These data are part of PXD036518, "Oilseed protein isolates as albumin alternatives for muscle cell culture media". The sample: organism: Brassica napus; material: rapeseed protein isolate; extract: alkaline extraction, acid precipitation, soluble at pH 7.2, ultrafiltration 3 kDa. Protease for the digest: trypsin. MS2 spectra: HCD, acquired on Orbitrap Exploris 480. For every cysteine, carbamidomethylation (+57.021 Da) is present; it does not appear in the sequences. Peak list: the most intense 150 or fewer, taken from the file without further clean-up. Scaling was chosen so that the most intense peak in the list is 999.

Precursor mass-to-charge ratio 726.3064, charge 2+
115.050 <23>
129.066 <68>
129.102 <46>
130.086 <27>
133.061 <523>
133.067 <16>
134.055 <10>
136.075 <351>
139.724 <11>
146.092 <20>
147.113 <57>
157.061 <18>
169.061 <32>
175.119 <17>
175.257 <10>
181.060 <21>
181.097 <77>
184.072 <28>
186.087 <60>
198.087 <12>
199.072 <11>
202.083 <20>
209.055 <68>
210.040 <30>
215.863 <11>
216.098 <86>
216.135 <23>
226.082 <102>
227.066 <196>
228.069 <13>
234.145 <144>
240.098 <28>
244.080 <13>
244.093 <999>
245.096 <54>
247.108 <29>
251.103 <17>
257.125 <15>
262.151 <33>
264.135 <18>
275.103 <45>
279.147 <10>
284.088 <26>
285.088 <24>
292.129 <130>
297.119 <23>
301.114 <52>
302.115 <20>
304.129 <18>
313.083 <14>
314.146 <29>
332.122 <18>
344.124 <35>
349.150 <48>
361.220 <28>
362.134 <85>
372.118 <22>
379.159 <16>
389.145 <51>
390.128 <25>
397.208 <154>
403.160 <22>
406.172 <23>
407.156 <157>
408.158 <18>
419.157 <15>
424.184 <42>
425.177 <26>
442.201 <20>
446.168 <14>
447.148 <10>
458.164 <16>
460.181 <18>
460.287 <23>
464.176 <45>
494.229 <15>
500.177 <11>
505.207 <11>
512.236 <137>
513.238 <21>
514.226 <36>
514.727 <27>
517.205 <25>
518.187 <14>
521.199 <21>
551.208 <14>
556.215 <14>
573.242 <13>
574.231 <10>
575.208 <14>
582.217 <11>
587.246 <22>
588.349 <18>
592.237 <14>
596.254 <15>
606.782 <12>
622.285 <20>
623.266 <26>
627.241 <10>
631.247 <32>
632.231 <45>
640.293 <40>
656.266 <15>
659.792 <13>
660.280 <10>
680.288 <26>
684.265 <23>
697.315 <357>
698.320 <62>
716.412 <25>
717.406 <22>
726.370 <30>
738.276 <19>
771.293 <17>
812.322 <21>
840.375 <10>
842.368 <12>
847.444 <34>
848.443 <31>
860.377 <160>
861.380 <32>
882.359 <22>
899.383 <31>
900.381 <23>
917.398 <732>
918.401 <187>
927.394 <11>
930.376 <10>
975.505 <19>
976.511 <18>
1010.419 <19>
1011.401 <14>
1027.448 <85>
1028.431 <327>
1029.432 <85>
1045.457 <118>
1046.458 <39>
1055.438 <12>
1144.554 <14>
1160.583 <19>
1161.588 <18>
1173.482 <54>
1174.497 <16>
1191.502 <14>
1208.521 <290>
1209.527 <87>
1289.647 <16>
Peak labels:
147.113 → y1
234.145 → y2
397.208 → y3
512.236 → y4
640.293 → y5
697.315 → y6
860.377 → y7
917.398 → y8
1045.457 → y9
1208.521 → y10
244.093 → b2
407.156 → b3
592.237 → b5
812.322 → b7
129.102 → y1-H2O
130.086 → y1-NH3
216.135 → y2-H2O
494.229 → y4-H2O
622.285 → y5-H2O
623.266 → y5-NH3
680.288 → y6-NH3
842.368 → y7-H2O
899.383 → y8-H2O
1027.448 → y9-H2O
1028.431 → y9-NH3
514.226 → y9-H2O++
1191.502 → y10-NH3
596.254 → y10-NH3++
659.792 → y11-H2O++
660.280 → y11-NH3++
226.082 → b2-H2O
227.066 → b2-NH3
389.145 → b3-H2O
390.128 → b3-NH3
517.205 → b4-H2O
518.187 → b4-NH3
575.208 → b5-NH3
738.276 → b6-NH3
216.098 → a2
379.159 → a3
186.087 → int QG
251.103 → int YS
264.135 → int QY-CO
292.129 → int QY
301.114 → int GQD
349.150 → int YQG
406.172 → int QGYG
464.176 → int YGQD
136.075 → Imm-Y
228.069 → b2-NH3 isotope
245.096 → b2 isotope
302.115 → int GQD isotope
408.158 → b3 isotope
513.238 → y4 isotope
514.727 → y9-H2O++ isotope
698.320 → y6 isotope
861.380 → y7 isotope
900.381 → y8-H2O isotope
918.401 → y8 isotope
1029.432 → y9-NH3 isotope
1046.458 → y9 isotope
1209.527 → y10 isotope
Peptide matches: {"DQYQGYGQDYSK": 0.99}
PTMs: none; Chemical formula: C63H86N16O24; Precursor error: -1.3 ppm; Bonds covered: 10 of 11; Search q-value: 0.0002; Organism: Brassica napus; Order not fixed by the main ion series: D1-Q2